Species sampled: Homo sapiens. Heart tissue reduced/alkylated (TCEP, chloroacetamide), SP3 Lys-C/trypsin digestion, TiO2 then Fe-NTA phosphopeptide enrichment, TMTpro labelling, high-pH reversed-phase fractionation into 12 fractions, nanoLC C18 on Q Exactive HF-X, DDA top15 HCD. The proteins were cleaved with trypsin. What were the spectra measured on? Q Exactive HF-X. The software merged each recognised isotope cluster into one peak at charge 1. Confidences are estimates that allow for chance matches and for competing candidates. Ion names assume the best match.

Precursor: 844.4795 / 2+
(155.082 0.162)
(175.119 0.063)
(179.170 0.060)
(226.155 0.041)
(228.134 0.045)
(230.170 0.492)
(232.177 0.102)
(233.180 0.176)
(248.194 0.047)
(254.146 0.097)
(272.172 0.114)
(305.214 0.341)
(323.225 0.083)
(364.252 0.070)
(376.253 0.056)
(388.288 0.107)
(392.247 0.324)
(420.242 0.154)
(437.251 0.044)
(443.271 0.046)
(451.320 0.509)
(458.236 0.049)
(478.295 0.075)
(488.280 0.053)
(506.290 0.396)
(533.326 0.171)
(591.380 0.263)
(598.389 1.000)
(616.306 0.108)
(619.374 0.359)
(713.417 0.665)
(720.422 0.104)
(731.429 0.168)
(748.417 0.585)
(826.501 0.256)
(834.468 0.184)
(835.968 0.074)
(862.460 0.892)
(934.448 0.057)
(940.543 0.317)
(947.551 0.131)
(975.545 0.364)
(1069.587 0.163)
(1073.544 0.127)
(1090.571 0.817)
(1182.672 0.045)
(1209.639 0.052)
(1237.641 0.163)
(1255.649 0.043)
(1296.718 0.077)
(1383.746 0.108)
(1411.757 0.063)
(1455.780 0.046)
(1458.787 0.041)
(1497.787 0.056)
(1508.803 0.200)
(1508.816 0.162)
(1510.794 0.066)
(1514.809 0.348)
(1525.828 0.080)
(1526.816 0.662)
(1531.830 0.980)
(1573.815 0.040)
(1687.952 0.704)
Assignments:
451.320 y1
598.389 y2
713.417 y3
826.501 y4
940.543 y5
1069.587 y6
1182.672 y7
1296.718 y8
392.247 b1
506.290 b2
619.374 b3
748.417 b4
862.460 b5
975.545 b6
1090.571 b7
1237.641 b8
488.280 b2-H2O
1073.544 b7-NH3
364.252 a1
478.295 a2
591.380 a3
720.422 a4
834.468 a5
947.551 a6
1209.639 a8
835.968 p-NH3^2+
1687.952 p
228.134 int NL
305.214 whole tag
Candidates:
1. [TMTpro]-SNLENIDFK[TMTpro] - 0.99
Elemental formula: C63[13C]14H124N14[15N]4O23 | Mass error: +0.4 ppm | Share of listed intensity explained: 63% | Cleavages seen: 8 of 8 | From protein: Adenylosuccinate lyase (ADSL, P30566) | Residues: 67-75 | Residues the ladder does not order: none